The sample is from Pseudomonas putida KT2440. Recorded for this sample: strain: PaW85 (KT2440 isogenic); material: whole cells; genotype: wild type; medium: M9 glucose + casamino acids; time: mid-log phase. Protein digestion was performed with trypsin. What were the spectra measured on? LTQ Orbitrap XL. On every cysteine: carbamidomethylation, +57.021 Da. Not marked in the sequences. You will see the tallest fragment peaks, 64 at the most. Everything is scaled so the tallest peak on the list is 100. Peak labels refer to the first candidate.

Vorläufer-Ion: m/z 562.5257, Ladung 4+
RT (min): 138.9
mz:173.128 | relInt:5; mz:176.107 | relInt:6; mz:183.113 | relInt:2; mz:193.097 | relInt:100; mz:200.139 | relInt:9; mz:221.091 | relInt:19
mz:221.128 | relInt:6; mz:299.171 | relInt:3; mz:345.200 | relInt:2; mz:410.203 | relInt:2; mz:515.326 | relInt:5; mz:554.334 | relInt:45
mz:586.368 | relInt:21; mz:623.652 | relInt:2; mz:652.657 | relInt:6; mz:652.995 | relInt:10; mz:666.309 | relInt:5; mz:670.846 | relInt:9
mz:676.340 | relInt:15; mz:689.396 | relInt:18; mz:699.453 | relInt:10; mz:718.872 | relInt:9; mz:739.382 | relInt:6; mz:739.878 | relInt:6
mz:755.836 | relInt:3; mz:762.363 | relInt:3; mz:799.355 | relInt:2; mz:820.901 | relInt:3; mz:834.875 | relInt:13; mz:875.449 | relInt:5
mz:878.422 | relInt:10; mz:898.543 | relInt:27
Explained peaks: 670.846 = y11++, 739.382 = y12++, 820.901 = y13++, 878.422 = y14++, 623.652 = y15+++, 652.657 = y16+++, 676.340 = y17+++, 221.091 = b2, 193.097 = a2, 652.995 = y16+++ iso1, 739.878 = y12++ iso1
Top hit: GYASLDYHFDRYQSANLVK (probable)
Modifications: none
Monoisotopic mass: 2246.0756 Da
Bond coverage: 7 of 18
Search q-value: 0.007
Source protein: Elongation factor 4 (lepA, Q88MY7)
Observed mass: 2246.074 Da
Order not shown by the fragments: G1-Y2, F9-K19
Another precursor seems to contribute: QVAQIAGLIRG/2 at m/z 563.34, with 299.171 = b3, 515.326 = y5, 586.368 = y6, 699.453 = y7, 898.543 = y9